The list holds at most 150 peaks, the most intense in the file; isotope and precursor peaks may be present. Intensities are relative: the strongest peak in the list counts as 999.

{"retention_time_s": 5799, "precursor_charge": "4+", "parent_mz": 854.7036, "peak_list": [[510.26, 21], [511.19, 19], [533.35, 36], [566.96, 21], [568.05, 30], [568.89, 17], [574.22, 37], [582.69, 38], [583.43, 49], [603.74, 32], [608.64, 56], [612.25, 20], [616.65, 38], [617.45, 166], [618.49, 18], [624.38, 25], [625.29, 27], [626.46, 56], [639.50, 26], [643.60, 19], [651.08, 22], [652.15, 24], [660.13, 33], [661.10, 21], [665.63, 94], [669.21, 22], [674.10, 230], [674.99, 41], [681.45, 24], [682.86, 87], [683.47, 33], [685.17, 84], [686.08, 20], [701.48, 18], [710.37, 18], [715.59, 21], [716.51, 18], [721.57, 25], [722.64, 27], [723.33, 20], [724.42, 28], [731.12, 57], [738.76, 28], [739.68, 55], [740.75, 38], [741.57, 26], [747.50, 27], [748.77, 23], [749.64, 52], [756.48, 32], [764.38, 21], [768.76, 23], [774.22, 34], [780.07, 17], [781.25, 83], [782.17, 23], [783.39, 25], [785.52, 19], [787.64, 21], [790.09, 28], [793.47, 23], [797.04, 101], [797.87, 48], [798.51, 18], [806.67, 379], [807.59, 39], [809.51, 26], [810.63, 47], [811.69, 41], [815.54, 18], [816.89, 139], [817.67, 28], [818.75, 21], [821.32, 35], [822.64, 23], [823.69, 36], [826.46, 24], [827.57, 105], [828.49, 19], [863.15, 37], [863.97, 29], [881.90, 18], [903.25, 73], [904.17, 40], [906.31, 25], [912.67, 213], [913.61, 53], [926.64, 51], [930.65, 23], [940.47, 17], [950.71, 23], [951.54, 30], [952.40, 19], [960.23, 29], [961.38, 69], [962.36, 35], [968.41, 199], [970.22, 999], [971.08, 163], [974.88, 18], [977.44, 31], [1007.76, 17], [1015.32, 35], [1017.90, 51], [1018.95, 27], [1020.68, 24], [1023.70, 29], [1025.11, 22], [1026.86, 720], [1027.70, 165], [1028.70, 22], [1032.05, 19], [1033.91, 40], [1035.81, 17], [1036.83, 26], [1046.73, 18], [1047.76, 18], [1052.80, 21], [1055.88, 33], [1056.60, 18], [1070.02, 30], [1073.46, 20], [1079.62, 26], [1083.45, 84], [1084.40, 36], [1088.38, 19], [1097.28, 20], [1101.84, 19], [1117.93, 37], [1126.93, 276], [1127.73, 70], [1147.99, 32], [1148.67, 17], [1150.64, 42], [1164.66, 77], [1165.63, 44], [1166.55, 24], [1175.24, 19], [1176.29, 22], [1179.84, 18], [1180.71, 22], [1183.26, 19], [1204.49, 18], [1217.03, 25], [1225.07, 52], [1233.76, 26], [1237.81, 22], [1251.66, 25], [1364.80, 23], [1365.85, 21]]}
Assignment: SGNDIHVNMPVSIIDVINQNTVEVPSPTGLKK
Probability: 0.99
Modifications: none | Formula: C148H247N41O49S | Theoretical neutral mass: 3414.7817 Da | Mass error: +1.0 ppm | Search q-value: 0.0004 | Species: Mesomycoplasma hyopneumoniae | Residues the ladder does not order: S1-H6, N8-M9, P10-V11, V16-I17, N18-E23, P25-K32
Interpreted peaks: y18^2+ at 970.22; y19^2+ at 1026.86; y15^2+ at 806.67; y21^2+ at 1126.93; b13-18^2+ at 674.10; y17^2+ at 912.67; b9 at 968.41; b12-18^2+ at 617.45; y23^3+ at 816.89; y8 at 827.57; b15^2+ at 797.04; b13^2+ at 682.86; y20^2+ at 1083.45; y19^3+ at 685.17; b11 at 1164.66; y9 at 926.64; b11 iso1 at 1165.63; b12 at 1251.66; b6 at 624.38; b13 at 1364.80; b13 iso1 at 1365.85; b7 at 723.33; y8 iso1 at 828.49

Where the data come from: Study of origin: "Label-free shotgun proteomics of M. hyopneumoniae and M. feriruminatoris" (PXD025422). The study covers Mesomycoplasma hyopneumoniae 232 and Mycoplasma feriruminatoris. Sample conditions: strain: 232; material: cells; medium: Hayflick medium without glucose with 0.5% sodium pyruvate; time: 48 h growth. The protease here was trypsin. Instrument: LTQ Orbitrap Velos (fragmentation by CID). Fragment masses are of low resolution, good to about 0.5 m/z.